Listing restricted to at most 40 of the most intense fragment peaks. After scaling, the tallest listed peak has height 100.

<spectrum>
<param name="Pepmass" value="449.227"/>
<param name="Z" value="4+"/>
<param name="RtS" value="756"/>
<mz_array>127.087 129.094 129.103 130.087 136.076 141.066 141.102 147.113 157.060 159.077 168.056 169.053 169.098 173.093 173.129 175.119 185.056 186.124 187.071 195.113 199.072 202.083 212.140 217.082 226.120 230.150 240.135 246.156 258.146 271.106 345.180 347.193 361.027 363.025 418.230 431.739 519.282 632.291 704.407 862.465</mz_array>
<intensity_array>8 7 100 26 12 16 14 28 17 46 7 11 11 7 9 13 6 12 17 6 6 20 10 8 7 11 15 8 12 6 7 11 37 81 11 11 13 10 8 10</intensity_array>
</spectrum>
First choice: DATKDTVSNSAK[Carbamidomethyl]TAAEK
Reliability: 0.75
Competing matches: something else (0.25)
Fragment annotation:
129.103,y1-H2O
130.087,y1-NH3
147.113,y1
159.077,a2
187.071,b2
258.146,y2-H2O
345.180,internal TKD
347.193,y3
418.230,y4
431.739,y8²⁺
519.282,y5
632.291,b6
862.465,y8

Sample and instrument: The peptides come from proteins digested with trypsin. For these spectra the fragmentation method was HCD.